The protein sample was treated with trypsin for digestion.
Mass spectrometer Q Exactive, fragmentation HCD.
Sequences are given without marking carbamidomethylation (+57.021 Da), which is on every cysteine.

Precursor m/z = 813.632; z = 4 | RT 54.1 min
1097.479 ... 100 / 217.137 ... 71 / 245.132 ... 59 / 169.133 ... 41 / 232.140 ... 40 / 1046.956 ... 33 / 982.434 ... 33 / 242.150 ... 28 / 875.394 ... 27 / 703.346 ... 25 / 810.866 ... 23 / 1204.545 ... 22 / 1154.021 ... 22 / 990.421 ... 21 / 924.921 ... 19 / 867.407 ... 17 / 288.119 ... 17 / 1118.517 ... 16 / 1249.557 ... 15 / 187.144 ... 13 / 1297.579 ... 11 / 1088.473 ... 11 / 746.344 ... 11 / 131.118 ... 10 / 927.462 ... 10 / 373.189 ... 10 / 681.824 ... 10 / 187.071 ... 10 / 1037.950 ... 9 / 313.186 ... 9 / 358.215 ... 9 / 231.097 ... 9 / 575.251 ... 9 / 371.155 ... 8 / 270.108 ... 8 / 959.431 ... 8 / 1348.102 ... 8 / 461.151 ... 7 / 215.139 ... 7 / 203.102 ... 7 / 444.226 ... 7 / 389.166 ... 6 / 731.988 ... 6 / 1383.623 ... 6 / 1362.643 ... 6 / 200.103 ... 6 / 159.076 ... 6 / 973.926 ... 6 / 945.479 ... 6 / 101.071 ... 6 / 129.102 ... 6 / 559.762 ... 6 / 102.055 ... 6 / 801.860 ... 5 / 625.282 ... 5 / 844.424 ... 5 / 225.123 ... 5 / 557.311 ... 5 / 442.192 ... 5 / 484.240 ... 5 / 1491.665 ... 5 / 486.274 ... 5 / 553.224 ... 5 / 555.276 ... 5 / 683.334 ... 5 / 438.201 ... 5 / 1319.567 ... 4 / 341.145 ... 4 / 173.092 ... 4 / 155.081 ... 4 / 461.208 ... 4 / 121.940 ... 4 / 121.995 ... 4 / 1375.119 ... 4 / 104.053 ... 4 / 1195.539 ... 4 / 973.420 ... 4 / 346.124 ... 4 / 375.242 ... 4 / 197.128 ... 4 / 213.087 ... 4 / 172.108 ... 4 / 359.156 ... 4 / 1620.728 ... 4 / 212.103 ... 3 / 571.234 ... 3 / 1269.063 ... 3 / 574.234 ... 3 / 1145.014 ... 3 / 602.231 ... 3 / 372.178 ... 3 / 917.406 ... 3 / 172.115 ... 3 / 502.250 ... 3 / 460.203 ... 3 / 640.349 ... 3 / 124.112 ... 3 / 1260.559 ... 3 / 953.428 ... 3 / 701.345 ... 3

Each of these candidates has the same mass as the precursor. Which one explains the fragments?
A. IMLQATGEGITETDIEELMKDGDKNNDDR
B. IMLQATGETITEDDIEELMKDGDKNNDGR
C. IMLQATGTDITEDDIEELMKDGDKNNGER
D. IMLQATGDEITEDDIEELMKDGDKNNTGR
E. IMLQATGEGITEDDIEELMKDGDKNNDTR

B, which is IMLQATGETITEDDIEELMKDGDKNNDGR. Match counts for b and y ions: 10 for A, 33 for B, 8 for C, 10 for D and 11 for E.

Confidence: 0.99
Fragment assignments:
101.071: imm Q
102.055: imm E
104.053: imm M
155.081: internal-AT-H2O
159.076: internal-TG
172.108: internal-QA-CO
173.092: internal-AT
187.071: internal-GE
187.144: internal-TI-CO
197.128: internal-TI-H2O
200.103: internal-QA
203.102: internal-ET-CO
213.087: internal-ET-H2O
215.139: internal-TI
217.137: a2
231.097: internal-ET
232.140: y2
242.150: internal-LQ
245.132: b2
270.108: internal-TGE-H2O
288.119: internal-TGE
313.186: internal-LQA
346.124: internal-TED
358.215: b3
359.156: internal-ATGE
372.178: internal-IEE
373.189: internal-MLQ
389.166: internal-TGET
438.201: y8^2
444.226: internal-MLQA
461.151: internal-TEDD
461.208: y4
486.274: b4
557.311: b5
559.762: y10^2
575.251: y5
625.282: y11^2
640.349: b6-H2O
681.824: y12^2
703.346: y6
731.988: y19^3
746.344: y13^2
801.860: y14-H2O^2
810.866: y14^2
844.424: b8
867.407: y15^2
875.394: y8
924.921: y16^2
927.462: b9-H2O
973.420: y17-H2O^2
973.926: y17-NH3^2
982.434: y17^2
990.421: y9
1037.950: y18-H2O^2
1046.956: y18^2
1088.473: y19-H2O^2
1097.479: y19^2
1118.517: y10
1145.014: y20-H2O^2
1154.021: y20^2
1195.539: y21-H2O^2
1204.545: y21^2
1249.557: y11
1260.559: y22-NH3^2
1269.063: y22^2
1297.579: y23^2
1348.102: y24^2
1362.643: y12
1383.623: y25^2
1620.728: y14